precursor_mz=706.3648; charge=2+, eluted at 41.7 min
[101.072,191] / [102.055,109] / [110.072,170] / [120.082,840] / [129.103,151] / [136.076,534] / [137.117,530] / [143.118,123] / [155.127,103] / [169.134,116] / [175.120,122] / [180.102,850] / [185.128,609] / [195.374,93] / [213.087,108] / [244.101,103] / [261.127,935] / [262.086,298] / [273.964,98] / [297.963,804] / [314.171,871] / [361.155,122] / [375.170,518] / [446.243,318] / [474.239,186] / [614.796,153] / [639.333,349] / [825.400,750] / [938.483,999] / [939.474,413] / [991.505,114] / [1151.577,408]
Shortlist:
  IM(ox)NVIGEPIDER(+10)	firm
PTMs: oxidation on M2 and a heavy SILAC label on R12
Formula: C53[13C]6H100N12[15N]4O21S
Calculated mass: 1410.7052 Da
Explained intensity: 50%
Bond coverage: 7 of 11
Protein match: ATP synthase F(1) complex subunit beta, mitochondrial (ATP5F1B, P06576)
Position in protein: 144-155
Residues whose order the peaks leave open: I1-M2, G6-E7, P8-D10
Labelled peaks: 102.055 [imm. E], 185.128 [y1], 261.127 [b2], 262.086 [int. M(ox)N], 314.171 [y2], 361.155 [int. M(ox)NV], 375.170 [b3], 446.243 [a4], 474.239 [b4], 639.333 [y5], 825.400 [y7], 938.483 [y8]

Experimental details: Sample details: organism: Homo sapiens; hepatitis C virus; strain: Huh7.5; material: cell lysate streptavidin pull-down; extract: biotinylated proteins, streptavidin enrichment, in-gel trypsin digest. enzyme=trypsin. Spectra from Q Exactive, fragmentation method HCD.